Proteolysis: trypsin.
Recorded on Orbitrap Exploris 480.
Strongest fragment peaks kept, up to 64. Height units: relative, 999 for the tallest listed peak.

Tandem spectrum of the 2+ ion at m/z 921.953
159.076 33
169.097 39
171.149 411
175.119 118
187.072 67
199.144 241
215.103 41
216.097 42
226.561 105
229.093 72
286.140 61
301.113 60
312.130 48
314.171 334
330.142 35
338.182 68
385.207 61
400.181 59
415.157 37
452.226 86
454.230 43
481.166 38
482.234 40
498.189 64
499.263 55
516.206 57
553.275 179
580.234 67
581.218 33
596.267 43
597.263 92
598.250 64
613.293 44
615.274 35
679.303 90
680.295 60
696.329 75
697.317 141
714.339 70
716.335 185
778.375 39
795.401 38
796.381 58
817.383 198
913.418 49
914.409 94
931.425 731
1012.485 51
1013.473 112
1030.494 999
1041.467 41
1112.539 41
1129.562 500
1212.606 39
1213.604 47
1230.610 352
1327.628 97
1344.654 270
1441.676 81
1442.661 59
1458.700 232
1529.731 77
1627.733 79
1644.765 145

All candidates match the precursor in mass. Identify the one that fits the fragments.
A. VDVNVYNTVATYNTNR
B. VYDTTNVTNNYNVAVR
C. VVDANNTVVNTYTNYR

C.

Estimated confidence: secure, 99%
Assigned peaks: [(159.076, "internal DA-CO"), (171.149, "a2"), (175.119, "y1"), (187.072, "internal DA"), (199.144, "b2"), (215.103, "internal VD"), (216.097, "internal NT"), (229.093, "internal NN"), (286.140, "internal VDA"), (301.113, "internal DAN"), (312.130, "internal NNT-H2O"), (314.171, "b3"), (330.142, "internal NNT"), (338.182, "y2"), (385.207, "b4"), (400.181, "internal VDAN"), (415.157, "internal DANN"), (452.226, "y3"), (553.275, "y4"), (596.267, "b6-NH3"), (613.293, "b6"), (696.329, "b7-H2O"), (697.317, "b7-NH3"), (714.339, "b7"), (716.335, "y5"), (795.401, "b8-H2O"), (796.381, "b8-NH3"), (817.383, "y6"), (913.418, "y7-H2O"), (931.425, "y7"), (1012.485, "y8-H2O"), (1013.473, "y8-NH3"), (1030.494, "y8"), (1112.539, "y9-NH3"), (1129.562, "y9"), (1212.606, "y10-H2O"), (1213.604, "y10-H2O 13C"), (1230.610, "y10"), (1327.628, "y11-NH3"), (1344.654, "y11"), (1441.676, "y12-NH3"), (1458.700, "y12"), (1529.731, "y13"), (1627.733, "y14-NH3"), (1644.765, "y14")]